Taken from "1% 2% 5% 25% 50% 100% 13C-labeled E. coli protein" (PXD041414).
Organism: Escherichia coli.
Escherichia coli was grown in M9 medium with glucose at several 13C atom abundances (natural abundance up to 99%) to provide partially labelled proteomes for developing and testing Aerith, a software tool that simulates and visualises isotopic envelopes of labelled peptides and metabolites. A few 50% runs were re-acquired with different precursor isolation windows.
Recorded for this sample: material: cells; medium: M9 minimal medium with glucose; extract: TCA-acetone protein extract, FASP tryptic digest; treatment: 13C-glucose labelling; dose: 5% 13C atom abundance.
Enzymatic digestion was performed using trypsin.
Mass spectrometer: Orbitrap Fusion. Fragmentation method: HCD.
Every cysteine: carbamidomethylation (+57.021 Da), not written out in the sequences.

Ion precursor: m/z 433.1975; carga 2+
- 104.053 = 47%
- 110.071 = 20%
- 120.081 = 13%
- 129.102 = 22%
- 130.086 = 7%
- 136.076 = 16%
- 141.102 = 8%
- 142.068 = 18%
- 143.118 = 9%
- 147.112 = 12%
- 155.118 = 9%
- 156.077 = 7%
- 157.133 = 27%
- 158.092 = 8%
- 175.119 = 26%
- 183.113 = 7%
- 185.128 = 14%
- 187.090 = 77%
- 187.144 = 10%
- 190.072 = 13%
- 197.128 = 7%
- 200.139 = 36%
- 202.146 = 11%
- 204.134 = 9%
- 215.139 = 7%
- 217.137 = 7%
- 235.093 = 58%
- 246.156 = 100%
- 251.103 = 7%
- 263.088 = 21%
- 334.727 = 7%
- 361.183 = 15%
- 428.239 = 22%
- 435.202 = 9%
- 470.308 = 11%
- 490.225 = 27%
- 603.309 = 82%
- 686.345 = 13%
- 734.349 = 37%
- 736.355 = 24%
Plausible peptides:
  MMLEDAR (near certain, 99%)
Chemical formula: C34H60N10O12S2 | Intensity explained: 48% | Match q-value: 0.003 | Organism: Escherichia coli | Order not fixed by the main ion series: none
Fragment ions:
104.05  immonium M
158.09  y(1)-NH3
175.12  y(1)
235.09  a(2)
246.16  y(2)
263.09  b(2)
361.18  y(3)
490.23  y(4)
603.31  y(5)
734.35  y(6)